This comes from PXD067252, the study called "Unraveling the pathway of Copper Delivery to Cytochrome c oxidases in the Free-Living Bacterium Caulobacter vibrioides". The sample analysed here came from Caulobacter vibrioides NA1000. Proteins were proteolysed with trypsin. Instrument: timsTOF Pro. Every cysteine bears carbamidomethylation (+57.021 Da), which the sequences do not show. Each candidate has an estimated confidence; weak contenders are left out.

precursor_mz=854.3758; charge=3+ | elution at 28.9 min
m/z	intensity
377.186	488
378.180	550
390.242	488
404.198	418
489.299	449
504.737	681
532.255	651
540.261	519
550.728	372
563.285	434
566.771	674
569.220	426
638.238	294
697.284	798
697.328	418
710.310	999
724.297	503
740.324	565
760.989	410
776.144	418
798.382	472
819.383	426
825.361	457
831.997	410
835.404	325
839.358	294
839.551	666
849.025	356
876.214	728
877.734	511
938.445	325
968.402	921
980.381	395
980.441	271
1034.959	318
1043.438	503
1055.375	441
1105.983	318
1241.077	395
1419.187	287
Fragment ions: 504.74 b10^2, 540.26 b11^2, 563.29 y5, 566.77 b12-18^2, 697.28 y12-18^2, 697.33 b14^2, 710.31 y6, 839.36 y7, 968.40 y8, 1043.44 b20^2
Suggested sequence: DHVESQGAIAAAENAEEEM[+15.9949]SVSDR
Estimated confidence: fairly confident
Also possible: none found
Modified residues: oxidation on M19 | Theoretical neutral mass: 2560.0984 Da | Explained intensity: 32% | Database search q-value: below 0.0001 | Protein: ATP-dependent protease subunit (CCNA_02072, A0A0H3C846) | Position in protein: 187-210 | Protein's organism: Caulobacter vibrioides | Neutral mass: 2560.106 Da